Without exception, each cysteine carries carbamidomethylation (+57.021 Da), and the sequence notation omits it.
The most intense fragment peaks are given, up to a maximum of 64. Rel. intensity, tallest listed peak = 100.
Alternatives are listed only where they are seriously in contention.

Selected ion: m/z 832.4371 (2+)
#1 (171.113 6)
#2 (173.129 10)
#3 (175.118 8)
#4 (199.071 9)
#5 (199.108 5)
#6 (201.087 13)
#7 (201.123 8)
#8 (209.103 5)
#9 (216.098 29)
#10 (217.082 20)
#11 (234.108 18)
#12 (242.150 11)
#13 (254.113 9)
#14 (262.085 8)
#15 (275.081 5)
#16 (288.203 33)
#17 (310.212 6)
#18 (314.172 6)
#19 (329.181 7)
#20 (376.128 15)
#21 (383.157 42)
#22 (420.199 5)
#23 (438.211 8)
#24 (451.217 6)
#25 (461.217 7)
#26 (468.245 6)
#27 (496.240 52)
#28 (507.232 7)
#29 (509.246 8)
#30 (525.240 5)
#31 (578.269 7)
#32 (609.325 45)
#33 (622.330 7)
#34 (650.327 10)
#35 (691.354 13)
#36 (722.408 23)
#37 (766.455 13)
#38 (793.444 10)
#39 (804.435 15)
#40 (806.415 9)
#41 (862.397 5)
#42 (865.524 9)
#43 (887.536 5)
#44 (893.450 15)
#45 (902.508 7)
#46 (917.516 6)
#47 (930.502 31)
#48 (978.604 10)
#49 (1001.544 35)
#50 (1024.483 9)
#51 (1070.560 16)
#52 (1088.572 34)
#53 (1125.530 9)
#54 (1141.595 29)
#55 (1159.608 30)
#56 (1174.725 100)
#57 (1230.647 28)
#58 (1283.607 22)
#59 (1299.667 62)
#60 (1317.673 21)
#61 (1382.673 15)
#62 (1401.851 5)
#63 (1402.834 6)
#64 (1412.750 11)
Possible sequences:
1) (-17.03)-QAAELLLAHASAASLQS	secure
Monoisotopic mass: 1662.8577 Da | Share of listed intensity explained: 59% | Bond coverage: 13 of 16 | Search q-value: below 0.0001 | Measured neutral mass: 1662.860 Da | Stretches of unproven order: Q1-A3, Q16-S17
Explained peaks: {"234.108": "y2", "254.113": "b3", "383.157": "b4", "496.240": "b5", "609.325": "b6", "722.408": "b7", "793.444": "b8", "930.502": "b9", "1001.544": "b10", "1088.572": "b11", "1159.608": "b12", "1230.647": "b13", "1317.673": "b14", "216.098": "y2-H2O", "217.082": "y2-NH3", "329.181": "y3-H2O", "1070.560": "b11-H2O", "1141.595": "b12-H2O", "1299.667": "b14-H2O", "1412.750": "b15-H2O", "468.245": "a5", "902.508": "a9", "173.129": "internal SL-CO", "201.087": "internal AE", "201.123": "internal SL", "209.103": "internal AH", "242.150": "internal LQ", "314.172": "internal AEL"}

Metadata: Peptides were produced with trypsin as the protease. The mass spectrometer used for acquisition was Orbitrap Fusion Lumos.